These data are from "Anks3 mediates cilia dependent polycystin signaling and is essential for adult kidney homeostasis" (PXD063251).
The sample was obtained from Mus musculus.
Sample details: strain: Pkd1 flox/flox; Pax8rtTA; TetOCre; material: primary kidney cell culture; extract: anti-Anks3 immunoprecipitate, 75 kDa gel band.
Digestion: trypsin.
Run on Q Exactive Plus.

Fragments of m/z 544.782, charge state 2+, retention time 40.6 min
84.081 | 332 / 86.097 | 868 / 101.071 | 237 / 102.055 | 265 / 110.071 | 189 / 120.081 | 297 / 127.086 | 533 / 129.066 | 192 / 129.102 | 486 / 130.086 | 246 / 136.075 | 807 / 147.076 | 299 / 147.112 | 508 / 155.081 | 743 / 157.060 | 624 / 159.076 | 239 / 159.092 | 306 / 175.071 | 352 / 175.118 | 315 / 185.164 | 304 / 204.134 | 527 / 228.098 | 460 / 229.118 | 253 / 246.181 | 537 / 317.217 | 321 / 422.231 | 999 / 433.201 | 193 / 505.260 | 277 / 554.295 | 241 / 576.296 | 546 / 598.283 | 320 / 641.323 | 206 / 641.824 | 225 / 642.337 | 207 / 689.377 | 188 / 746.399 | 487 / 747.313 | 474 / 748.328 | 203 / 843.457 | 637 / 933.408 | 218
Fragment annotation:
147.112	y1
246.181	y2
505.260	y5
576.296	y6
689.377	y7
746.399	y8
843.457	y9
422.231	y9++
175.071	b2
641.323	b8
129.102	y1-H2O
130.086	y1-NH3
157.060	b2-H2O
228.098	b3-H2O
147.076	a2
101.071	AG-CO internal
127.086	PG-CO internal
129.066	AG internal
155.081	PG internal
159.076	SA internal
84.081	immonium K-NH3
86.097	immonium L/I
Assignment: SSAPGIAGSDVK
Posterior probability: 0.99
Modified residues: none
Formula: C45H77N13O18
Intensity explained: 64%
Bond coverage: 9 of 11
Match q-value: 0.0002
Source protein: Ribosome-releasing factor 2, mitochondrial (Gfm2, Q8R2Q4)
Termini: one end was not made by the enzyme